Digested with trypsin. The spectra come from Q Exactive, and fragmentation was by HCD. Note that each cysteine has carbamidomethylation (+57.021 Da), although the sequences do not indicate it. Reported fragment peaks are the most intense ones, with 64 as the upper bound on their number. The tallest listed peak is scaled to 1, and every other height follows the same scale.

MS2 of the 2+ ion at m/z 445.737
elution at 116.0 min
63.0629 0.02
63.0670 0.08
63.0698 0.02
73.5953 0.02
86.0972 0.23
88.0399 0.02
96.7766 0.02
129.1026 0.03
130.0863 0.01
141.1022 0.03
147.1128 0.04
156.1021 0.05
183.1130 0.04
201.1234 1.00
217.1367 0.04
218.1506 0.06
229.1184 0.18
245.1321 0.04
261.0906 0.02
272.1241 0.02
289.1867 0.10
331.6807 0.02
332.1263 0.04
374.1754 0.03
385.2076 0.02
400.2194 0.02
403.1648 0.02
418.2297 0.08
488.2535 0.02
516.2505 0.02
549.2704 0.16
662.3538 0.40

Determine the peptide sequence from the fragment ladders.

A precursor at m/z 445.737 with charge 2+ means a neutral mass of 889.459 Da.

y ions read from the C-terminal end; the starting point is water plus a proton (19.018):
y1 147.1128: +128.0950 = K
y2 218.1506: +71.0378 = A
y3 289.1867: +71.0361 = A
y4 418.2297: +129.0430 = E
y5 549.2704: +131.0407 = M
y6 662.3538: +113.0834 = L/I
From the last y ion to the whole peptide (MH+): 228.11 = tentatively D + L/I, or E + V, or M + P, order unknown

These steps get as far as [gap 228.11]LMEAAK, leaving the gaps open. Mass does not tell L from I, so L stands for either.

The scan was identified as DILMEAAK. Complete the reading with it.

228.11 Da is DI, whose residues add up to 228.111.
Whole peptide: calculated 889.458 Da, measured 889.459.

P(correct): 0.99
Identified fragments: 86.0972 immonium L/I, 88.0399 a1+, 129.1026 y1-H2O+, 130.0863 y1-NH3+, 147.1128 y1+, 201.1234 a2+, 217.1367 int(LM-CO), 218.1506 y2+, 229.1184 b2+, 245.1321 int(LM), 261.0906 int(ME), 272.1241 int(EAA), 289.1867 y3+, 331.6807 y6++, 332.1263 int(MEA), 374.1754 int(LME), 400.2194 y4-H2O+, 403.1648 int(MEAA), 418.2297 y4+, 549.2704 y5+, 662.3538 y6+